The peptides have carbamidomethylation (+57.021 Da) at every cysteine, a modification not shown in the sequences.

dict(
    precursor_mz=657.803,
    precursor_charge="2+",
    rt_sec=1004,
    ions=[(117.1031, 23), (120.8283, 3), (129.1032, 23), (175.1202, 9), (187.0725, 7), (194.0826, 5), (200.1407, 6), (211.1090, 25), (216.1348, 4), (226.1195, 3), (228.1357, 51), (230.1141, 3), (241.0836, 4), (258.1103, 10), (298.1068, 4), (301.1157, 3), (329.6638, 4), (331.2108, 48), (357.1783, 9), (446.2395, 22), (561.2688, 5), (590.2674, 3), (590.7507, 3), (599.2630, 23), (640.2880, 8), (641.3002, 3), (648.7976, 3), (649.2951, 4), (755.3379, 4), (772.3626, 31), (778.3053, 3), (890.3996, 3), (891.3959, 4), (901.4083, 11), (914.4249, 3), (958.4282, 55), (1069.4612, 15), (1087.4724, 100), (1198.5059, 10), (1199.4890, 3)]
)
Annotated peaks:
y10+	1087.4724
y9+	958.4282
b2+	228.1357
y3+	331.2108
y7+	772.3626
b2-NH3+	211.1090
y11-H2O++	599.2630
y4+	446.2395
y10-H2O+	1069.4612
y8+	901.4083
internal-QE	258.1103
y11-NH3+	1198.5059
y1+	175.1202
b3+	357.1783
internal-EG	187.0725
a2+	200.1407
y5+	561.2688
y7-NH3+	755.3379
y6++	329.6638
precursor-NH3++	649.2951
internal-QE-CO	230.1141
precursor-H2O++	648.7976
internal-GEN	301.1157
Candidate: VQEGENPDDGVR [high]
Modifications: none | Elemental formula: C52H83N17O23 | Theoretical neutral mass: 1313.5848 Da | Share of listed intensity explained: 82% | Precursor neutral mass: 1313.591 Da | Peptide ends: one end was not made by the enzyme

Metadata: Synthetic tryptic peptide pools, 1 h LC gradient, Orbitrap Fusion Lumos, DDA with HCD, ion trap CID, ETD fragmentation methods. Note that fragmentation was by HCD. No biological sample was used; the peptides were synthesised.